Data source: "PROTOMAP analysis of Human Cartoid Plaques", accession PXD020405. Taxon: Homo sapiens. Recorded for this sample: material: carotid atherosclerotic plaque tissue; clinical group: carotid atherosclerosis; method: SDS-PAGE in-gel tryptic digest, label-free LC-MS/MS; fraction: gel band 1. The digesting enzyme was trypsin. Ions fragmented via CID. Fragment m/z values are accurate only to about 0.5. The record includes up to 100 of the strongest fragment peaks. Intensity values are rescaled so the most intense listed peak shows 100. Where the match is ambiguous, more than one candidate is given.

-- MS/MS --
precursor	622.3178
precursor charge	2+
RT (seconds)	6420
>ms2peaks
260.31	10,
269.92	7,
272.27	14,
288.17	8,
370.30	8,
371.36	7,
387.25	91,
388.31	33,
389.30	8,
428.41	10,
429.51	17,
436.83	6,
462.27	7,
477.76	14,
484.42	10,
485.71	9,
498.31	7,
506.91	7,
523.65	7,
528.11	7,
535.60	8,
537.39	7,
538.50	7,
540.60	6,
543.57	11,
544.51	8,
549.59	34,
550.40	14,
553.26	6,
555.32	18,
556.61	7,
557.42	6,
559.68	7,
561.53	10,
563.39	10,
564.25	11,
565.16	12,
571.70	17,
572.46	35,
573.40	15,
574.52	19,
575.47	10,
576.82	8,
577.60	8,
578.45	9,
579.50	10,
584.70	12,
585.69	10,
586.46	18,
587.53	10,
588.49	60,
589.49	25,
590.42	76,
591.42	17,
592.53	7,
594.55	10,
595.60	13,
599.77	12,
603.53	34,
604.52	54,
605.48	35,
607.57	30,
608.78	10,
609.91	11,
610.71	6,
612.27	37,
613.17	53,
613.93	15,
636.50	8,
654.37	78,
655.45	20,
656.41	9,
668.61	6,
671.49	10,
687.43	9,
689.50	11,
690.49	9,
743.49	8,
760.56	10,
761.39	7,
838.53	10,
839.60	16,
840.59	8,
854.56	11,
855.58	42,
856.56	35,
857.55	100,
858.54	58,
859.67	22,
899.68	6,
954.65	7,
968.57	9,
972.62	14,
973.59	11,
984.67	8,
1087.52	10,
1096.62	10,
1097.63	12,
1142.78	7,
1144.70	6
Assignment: VGDDPAVW(ox)QLK
Estimated confidence: 90%
PTMs: oxidation on W8
Molecular formula: C56H86N14O18
Calculated monoisotopic mass: 1242.6245 Da
Mass error: -2.7 ppm
Cleavages seen: 9 of 10
Protein match: Talin-1 (TLN1, Q9Y490)
Protein positions: 2105-2115
Organism: Homo sapiens
Peak assignments:
857.55 y7
387.25 b4
654.37 b7
590.42 y4
858.54 y7 M+1
613.17 precursor-H2O++
572.46 y4-H2O
655.45 b7 M+1
555.32 b6
429.51 y7++
591.42 y4 M+1
972.62 y8
272.27 b3
1097.63 b10
973.59 y8 M+1
689.50 y5
760.56 y6
484.42 b5
838.53 b8-H2O
1087.52 y9
260.31 y2
370.30 y3-H2O
743.49 y6-NH3
954.65 y8-H2O
537.39 b6-H2O
1144.70 y10